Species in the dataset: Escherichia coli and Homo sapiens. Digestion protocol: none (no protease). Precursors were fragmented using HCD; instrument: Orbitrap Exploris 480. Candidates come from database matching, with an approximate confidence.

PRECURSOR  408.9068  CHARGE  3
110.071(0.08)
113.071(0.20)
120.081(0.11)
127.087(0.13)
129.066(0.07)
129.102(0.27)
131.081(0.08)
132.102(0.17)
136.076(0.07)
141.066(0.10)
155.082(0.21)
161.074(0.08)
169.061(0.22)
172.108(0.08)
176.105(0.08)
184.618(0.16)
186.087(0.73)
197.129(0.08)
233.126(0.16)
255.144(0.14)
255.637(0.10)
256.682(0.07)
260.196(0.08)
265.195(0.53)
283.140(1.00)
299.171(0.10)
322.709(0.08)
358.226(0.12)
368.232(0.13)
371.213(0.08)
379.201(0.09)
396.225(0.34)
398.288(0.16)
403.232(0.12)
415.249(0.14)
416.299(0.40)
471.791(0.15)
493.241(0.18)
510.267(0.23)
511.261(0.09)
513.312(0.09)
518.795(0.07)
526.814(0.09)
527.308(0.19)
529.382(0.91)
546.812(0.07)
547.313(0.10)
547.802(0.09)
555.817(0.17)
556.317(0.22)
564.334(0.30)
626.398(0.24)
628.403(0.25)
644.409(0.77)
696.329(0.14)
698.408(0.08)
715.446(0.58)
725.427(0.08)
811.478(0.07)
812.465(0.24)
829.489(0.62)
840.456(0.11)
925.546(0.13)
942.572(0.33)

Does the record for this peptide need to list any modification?
No, there is none to report.

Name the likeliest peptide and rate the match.
- PGQLNADLRKL | 0.99

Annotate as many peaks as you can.
a2 127.09
y1 132.10
b2 155.08
internal GQ 186.09
a3 255.14
y4-NH3 2+ 256.68
y2 260.20
y4 2+ 265.20
b3 283.14
internal GQL 299.17
y5 2+ 322.71
y6 2+ 358.23
a4 368.23
b4-NH3 379.20
b4 396.23
y3-H2O 398.29
p-NH3 3+ 403.23
y7 2+ 415.25
y3 416.30
y8 2+ 471.79
b5-NH3 493.24
b5 510.27
internal DLRK 513.31
y9-H2O 2+ 526.81
y9-NH3 2+ 527.31
y4 529.38
b10 2+ 547.31
y10-NH3 2+ 555.82
y10-NH3 2+ isotope 556.32
y10 2+ 564.33
y5-H2O 626.40
y5 644.41
b7 696.33
y6 715.45
y7-H2O 811.48
y7-NH3 812.47
y7 829.49
y8-NH3 925.55
y8 942.57

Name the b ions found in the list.
b2, b3, b4, b5, b7 and b10.